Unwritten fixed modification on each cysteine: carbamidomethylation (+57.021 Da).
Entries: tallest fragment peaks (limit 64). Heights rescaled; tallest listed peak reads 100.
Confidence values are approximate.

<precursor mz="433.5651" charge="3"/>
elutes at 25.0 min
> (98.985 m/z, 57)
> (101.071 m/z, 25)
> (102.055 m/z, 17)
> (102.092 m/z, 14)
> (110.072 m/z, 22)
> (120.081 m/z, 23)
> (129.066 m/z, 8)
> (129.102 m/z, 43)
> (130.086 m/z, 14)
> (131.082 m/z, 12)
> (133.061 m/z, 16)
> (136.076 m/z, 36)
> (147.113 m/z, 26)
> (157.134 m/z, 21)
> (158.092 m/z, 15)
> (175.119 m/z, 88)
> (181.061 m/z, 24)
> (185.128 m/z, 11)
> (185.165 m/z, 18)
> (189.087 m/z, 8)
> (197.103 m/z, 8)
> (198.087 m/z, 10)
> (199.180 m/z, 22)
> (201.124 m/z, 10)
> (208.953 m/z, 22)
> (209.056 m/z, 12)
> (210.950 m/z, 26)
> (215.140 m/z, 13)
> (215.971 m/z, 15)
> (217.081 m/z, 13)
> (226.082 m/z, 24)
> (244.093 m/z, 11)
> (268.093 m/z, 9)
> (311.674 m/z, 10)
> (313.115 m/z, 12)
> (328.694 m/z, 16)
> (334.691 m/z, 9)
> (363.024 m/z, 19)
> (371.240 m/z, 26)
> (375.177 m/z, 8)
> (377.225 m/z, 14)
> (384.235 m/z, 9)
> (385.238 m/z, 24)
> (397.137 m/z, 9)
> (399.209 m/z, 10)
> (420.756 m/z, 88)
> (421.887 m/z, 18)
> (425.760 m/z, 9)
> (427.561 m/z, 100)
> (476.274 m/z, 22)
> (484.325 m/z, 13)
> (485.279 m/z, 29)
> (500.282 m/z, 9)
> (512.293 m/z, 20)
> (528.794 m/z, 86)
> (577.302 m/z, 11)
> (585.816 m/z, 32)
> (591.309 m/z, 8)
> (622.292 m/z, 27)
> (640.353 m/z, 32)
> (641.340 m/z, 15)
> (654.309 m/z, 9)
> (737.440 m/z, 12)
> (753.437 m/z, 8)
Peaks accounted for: 175.119 = y1 | 371.240 = y3 | 500.282 = y4 | 328.694 = y5²⁺ | 385.238 = y6²⁺ | 420.756 = y7²⁺ | 485.279 = y8²⁺ | 528.794 = y9²⁺ | 585.816 = y10²⁺ | 158.092 = y1-NH3 | 476.274 = y8-H2O²⁺ | 577.302 = y10-NH3²⁺ | 226.082 = b2-NH3 | 313.115 = b3-NH3 | 101.071 = a1 | 427.561 = p-H2O³⁺ | 157.134 = internal AL-CO | 185.128 = internal AL | 189.087 = internal SE-CO | 217.081 = internal SE | 102.055 = Imm-E
What it could be:
  QNSEALREPVR (prob. 0.99)
PTMs: none; Theoretical neutral mass: 1297.6739 Da; Precursor error: -0.3 ppm; Cleavages seen: 9 of 10; Protein: Uncharacterized protein (Esi_0346_0014, D7FYK3); Position in protein: 20-30; Species: Ectocarpus siliculosus; Order not shown by the fragments: P9-V10

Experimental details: Sample origin: Ectocarpus siliculosus. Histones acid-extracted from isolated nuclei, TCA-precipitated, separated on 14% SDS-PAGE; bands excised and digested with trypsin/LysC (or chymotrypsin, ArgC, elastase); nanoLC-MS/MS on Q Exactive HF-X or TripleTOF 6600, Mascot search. Sample details: strain: Ec32; material: histones from isolated nuclei; extract: acid-extracted histones, SDS-PAGE gel band, protease digest. The protease used was trypsin. MS2 spectra: HCD, acquired on Q Exactive HF-X.